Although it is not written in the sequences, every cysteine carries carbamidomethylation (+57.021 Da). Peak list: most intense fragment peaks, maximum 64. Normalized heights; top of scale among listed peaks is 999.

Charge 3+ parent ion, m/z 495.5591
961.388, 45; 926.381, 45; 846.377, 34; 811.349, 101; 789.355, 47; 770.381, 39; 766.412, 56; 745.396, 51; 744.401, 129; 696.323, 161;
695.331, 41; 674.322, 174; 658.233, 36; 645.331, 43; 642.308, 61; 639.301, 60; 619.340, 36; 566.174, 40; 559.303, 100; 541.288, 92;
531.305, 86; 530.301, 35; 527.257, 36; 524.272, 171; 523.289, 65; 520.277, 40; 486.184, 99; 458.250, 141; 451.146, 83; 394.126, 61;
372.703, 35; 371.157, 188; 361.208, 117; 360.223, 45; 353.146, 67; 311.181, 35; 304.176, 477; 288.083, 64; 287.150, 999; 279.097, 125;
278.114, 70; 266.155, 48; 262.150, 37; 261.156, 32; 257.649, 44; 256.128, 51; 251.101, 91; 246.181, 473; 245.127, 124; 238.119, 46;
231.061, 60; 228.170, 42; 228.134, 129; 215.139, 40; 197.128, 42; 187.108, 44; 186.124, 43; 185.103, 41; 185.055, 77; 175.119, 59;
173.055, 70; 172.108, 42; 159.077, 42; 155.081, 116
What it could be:
- FRPGTDDGDYN[+0.9840]VK	99%
Modifications: deamidation on N11
Mass error: -1.7 ppm
Intensity explained: 72%
Backbone bonds with an ion: 9 of 12
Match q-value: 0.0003
Protein: Translation initiation factor IF-3 (infC, Q1LP79)
Taxon: Cupriavidus metallidurans
Measured neutral mass: 1483.655 Da
Residues the ladder does not order: F1-R2, P3-G4, V12-K13
Peaks accounted for:
  287.150 b2-NH3
  304.176 b2
  246.181 y2
  371.157 int. PGTD
  674.322 b6
  524.272 y4
  696.323 y6
  458.250 b4
  279.097 int. DY
  361.208 y3
  155.081 int. PG
  811.349 y7
  559.303 b5
  486.184 int. PGTDD
  541.288 b5-H2O
  251.101 int. DY-CO
  531.305 a5
  451.146 int. DGDY
  173.055 int. DG
  288.083 int. DDG
  394.126 int. DYN[+0.9840]
  231.061 int. DD
  639.301 y5
  256.128 int. PGT
  789.355 b7
  238.119 int. PGT-H2O
  926.381 y8
  961.388 b9
  159.077 int. GT
  228.170 y2-H2O
  311.181 int. RPG
  846.377 b8

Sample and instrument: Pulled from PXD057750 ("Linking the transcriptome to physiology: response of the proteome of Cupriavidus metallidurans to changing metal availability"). The sample originates from Cupriavidus metallidurans CH34. Cupriavidus metallidurans CH34 and its plasmid-free derivative AE104 were challenged with a toxic metal mix or starved of metals with EDTA and compared with untreated controls. Label-free bottom-up proteomics measured the proteome changes after 3 hours (1.5 cell duplications), in soluble and membrane fractions. Sample conditions: medium: Tris-buffered mineral salt medium with sodium gluconate. Digestion of the proteins employed trypsin. Acquisition details: instrument Orbitrap Exploris 480, fragmentation HCD.